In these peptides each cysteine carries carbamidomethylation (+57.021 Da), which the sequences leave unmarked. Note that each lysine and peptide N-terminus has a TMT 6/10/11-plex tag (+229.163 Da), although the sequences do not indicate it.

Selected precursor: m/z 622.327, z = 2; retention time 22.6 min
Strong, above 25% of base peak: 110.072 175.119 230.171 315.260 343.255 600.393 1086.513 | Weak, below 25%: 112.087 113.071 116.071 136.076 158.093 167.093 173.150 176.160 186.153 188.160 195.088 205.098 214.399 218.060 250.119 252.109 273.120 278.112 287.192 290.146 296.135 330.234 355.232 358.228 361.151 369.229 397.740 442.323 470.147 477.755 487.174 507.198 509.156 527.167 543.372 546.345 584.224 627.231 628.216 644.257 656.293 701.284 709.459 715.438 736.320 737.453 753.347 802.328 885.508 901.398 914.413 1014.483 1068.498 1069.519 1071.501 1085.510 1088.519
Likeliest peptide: LVTGHGCDR (0.99)
PTMs: only the fixed ones; Monoisotopic mass: 1242.6342 Da; Matched intensity: 62%; Bond coverage: 8 of 8; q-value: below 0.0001; Source protein: Laminin subunit beta-2 (Lamb2, Q61292); Location: 499-507; Taxon: Mus musculus; Order not shown by the fragments: none
Fragment assignments:
110.072	imm H
112.087	imm R-NH3
158.093	y1-NH3
167.093	int(GH-CO)
175.119	y1
195.088	int(GH)
218.060	int(GC)
230.171	cleaved tag
252.109	int(GHG)
273.120	y2-NH3
290.146	y2
296.135	int(TGH)
315.260	a1
343.255	b1
369.229	b5++
397.740	b6++
442.323	b2
470.147	int(HGCD)
477.755	b7++
507.198	y4
543.372	b3
600.393	b4
627.231	y5-NH3
644.257	y5
701.284	y6
709.459	a5
737.453	b5
802.328	y7
901.398	y8

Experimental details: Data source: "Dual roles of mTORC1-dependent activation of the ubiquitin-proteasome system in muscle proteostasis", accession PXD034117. Taxonomy: Mus musculus. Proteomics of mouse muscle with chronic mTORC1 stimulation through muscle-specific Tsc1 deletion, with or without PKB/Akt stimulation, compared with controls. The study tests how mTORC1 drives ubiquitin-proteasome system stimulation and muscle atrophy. Experimental condition: material: skeletal muscle. Proteolysis: trypsin. Data were collected on Q Exactive HF.